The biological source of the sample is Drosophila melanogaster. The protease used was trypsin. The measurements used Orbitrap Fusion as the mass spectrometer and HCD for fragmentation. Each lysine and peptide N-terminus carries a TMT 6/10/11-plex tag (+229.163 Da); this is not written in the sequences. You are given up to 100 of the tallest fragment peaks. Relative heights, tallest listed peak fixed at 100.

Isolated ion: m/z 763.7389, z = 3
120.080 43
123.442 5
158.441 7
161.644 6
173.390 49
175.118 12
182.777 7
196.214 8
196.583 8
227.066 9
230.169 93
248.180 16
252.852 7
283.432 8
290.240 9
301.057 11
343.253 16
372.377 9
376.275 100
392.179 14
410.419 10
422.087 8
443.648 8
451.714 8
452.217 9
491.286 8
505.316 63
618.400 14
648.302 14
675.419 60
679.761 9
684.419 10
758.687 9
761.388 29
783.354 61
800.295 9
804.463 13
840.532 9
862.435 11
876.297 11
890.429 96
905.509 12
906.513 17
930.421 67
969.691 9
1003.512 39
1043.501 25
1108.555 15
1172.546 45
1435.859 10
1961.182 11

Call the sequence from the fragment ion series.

With a charge of 3+, the precursor at m/z 763.7389 amounts to 2288.195 Da as a neutral molecule.

We read the y series from the C-terminus, starting from water plus a proton (19.018):
y1 376.275: +357.257 = K(+229.16)
y2 505.316: +129.041 = E
y3 618.400: +113.084 = L/I
y4 675.419: +57.019 = G
y5 804.463: +129.044 = E
y6 905.509: +101.046 = T
Final y -> MH+: 1383.69 = residues not identified by this step

The b ladder begins at 1.007 (a proton) and is read from the N-terminus:
b(n) 783.354: +782.347 = residues not identified by this step
b(n) 930.421: +147.067 = F
b(n) 1043.501: +113.080 = L/I
b(n) 1172.546: +129.045 = E

Given the precursor mass, the b ion at 1172.546 and the y ion at 905.509 break bonds that are 212.15 apart: a mass that would fit L/I + V

What the steps support is {782.347}FLE{212.15}TEGLEK; they leave the rest open. Any L could be I.

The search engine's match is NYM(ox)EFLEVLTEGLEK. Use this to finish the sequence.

782.347 = (tmt)-NYM(ox)E (calculated 782.347)
212.15 = VL (calculated 212.152)
The peptide's calculated mass is 2288.202 Da.

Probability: 99%
What each peak is:
- 376.275: y1
- 230.169: tag ion
- 930.421: b5
- 505.316: y2
- 783.354: b4
- 675.419: y4
- 1172.546: b7
- 120.080: immonium F
- 1043.501: b6
- 1108.555: b7-CH4SO
- 618.400: y3
- 804.463: y5
- 905.509: y6